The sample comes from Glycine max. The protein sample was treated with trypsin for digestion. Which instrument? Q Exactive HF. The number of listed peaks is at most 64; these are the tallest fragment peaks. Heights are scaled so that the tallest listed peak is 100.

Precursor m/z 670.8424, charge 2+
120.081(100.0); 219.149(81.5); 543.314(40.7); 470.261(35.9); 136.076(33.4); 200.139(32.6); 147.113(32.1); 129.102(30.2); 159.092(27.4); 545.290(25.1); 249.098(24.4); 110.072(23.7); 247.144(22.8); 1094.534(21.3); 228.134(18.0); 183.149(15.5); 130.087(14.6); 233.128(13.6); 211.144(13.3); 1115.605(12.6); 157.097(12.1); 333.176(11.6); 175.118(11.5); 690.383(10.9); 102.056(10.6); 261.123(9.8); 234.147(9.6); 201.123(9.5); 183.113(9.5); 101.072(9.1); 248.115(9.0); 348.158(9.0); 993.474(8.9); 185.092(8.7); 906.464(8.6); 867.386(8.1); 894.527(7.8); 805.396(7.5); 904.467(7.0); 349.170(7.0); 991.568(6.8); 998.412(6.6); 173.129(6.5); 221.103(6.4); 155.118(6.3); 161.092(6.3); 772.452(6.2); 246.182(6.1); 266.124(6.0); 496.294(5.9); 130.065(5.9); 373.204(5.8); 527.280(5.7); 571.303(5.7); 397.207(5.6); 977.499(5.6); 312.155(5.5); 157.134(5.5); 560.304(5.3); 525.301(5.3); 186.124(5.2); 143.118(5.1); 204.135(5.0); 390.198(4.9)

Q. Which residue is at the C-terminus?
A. K, that is, lysine.

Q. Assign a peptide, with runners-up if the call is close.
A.
#1 FVTSSEFPLGEK - 98%

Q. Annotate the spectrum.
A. [(120.081, "Imm-F"), (219.149, "a2"), (543.314, "y5"), (147.113, "y1"), (129.102, "y1-H2O"), (247.144, "b2"), (1094.534, "y10"), (130.087, "y1-NH3"), (333.176, "y3"), (690.383, "y6"), (102.056, "Imm-E"), (906.464, "y8"), (397.207, "PLGE internal"), (525.301, "y5-H2O")]